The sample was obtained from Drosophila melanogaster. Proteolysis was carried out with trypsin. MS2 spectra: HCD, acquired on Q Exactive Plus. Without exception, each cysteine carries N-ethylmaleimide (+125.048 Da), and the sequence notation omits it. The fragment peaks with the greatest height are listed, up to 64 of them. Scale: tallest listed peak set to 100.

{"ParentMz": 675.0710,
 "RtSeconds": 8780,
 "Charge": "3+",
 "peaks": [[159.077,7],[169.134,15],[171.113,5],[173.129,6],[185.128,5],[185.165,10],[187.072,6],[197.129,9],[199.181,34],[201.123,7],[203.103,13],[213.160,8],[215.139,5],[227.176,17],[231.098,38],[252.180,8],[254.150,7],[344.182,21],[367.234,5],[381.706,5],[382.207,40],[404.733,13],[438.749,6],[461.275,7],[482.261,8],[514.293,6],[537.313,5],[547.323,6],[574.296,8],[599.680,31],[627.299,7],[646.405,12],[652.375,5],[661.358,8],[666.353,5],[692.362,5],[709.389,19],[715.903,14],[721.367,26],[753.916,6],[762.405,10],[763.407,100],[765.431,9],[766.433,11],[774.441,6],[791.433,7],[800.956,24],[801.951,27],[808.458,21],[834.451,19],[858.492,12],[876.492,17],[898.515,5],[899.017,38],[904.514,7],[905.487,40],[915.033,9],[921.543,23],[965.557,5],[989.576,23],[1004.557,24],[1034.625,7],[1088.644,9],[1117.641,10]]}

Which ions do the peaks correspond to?
537.313 y_4, 666.353 y_5, 763.407 y_6, 382.207 y_6^2, 876.492 y_7, 438.749 y_7^2, 989.576 y_8, 1088.644 y_9, 715.903 y_12^2, 800.956 y_14^2, 899.017 y_16^2, 599.680 y_16^3, 227.176 b_2, 1034.625 b_10, 199.181 a_2, 254.150 int(PVG), 367.234 int(LPVG), 482.261 int(PVGLD)

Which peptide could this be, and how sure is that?
LLPVGLDNLVLIPEESR[+10.0083]K[+8.0142]
Conf.: 99%